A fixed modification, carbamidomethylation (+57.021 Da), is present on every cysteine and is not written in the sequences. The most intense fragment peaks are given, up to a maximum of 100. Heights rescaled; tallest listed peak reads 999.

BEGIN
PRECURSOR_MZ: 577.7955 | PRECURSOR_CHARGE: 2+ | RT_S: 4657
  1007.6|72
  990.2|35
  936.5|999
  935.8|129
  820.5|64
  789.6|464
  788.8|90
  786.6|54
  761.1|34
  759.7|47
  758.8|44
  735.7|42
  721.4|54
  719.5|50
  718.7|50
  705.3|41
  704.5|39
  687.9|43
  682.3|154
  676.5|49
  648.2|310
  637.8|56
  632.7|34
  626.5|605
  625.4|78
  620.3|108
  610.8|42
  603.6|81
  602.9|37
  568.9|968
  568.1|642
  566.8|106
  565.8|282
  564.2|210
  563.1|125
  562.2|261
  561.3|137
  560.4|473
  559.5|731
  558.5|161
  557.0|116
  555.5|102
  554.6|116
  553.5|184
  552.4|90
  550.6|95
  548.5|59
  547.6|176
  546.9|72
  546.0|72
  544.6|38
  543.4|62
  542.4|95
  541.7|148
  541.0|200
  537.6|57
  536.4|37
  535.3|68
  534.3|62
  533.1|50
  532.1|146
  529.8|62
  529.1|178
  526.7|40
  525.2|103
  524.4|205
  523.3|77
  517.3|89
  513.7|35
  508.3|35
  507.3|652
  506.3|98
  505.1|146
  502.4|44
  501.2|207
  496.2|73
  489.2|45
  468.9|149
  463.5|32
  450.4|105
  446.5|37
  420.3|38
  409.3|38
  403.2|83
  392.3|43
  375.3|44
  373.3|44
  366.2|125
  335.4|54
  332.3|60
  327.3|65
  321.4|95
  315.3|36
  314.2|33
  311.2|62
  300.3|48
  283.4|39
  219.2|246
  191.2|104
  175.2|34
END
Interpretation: FAFYLGDTSK[Label:13C(6)], 0.95
Precursor mass error: +1.2 ppm | Bond coverage: 4 of 9 | Source protein: Saccharopepsin (PEP4, P07267) | Organism: Saccharomyces cerevisiae
Peak identities: {"a2": 191.2, "b2": 219.2, "b3": 366.2, "y8 2+": 468.9, "a4": 501.2, "b4": 529.1, "prec-H2O 2+": 568.9, "y6": 626.5, "y7": 789.6, "y8": 936.5, "y9": 1007.6}

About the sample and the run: The biological source of the sample is Saccharomyces cerevisiae. Conditions of this sample: material: mother cells; treatment: alpha-factor synchronization; time: one cell cycle after G1 release; fraction: fraction 8. Protease for the digest: trypsin. The instrument in this experiment was LTQ Orbitrap. Expect fragment mass errors of up to 0.5 m/z.